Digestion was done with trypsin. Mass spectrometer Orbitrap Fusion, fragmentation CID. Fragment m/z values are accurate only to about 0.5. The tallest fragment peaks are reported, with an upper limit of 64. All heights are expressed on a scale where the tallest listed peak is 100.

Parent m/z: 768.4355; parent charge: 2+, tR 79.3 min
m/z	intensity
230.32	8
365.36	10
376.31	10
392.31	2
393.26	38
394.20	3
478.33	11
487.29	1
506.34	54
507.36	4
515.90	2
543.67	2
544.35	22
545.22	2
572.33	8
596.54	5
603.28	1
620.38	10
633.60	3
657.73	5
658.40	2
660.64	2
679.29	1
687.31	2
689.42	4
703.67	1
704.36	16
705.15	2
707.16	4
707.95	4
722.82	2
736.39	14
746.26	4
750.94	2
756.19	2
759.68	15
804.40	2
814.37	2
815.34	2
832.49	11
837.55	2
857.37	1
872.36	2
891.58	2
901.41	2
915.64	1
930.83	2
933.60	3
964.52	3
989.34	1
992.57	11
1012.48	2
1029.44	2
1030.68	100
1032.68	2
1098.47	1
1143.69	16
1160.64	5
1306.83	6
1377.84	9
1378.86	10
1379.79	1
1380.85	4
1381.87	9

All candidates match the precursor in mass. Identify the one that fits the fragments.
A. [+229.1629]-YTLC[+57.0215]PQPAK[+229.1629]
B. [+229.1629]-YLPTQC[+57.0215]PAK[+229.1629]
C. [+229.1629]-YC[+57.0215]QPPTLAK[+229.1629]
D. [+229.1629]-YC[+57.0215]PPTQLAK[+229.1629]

B
For the b and y ions, the match counts are 7 for A, 14 for B, 5 for C and 5 for D.

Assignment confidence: very high
What each peak is: 376.31 y1 +K[+229.1629]; 544.35 y3 +PA; 933.60 y6 +TQC[+57.0215]; 1030.68 y7 +P; 515.90 y7++; 1143.69 y8 +L; 572.33 y8++; 393.26 b1 +[+229.1629]-Y; 506.34 b2 +L; 992.57 b6; 1160.64 b8 +PA; 365.36 a1; 478.33 a2; 964.52 a6; 704.36 y4 or b4; 832.49 y5 or b5; 759.68 precursor-H2O++; 394.20 b1 M+1; 507.36 b2 M+1; 545.22 y3 M+1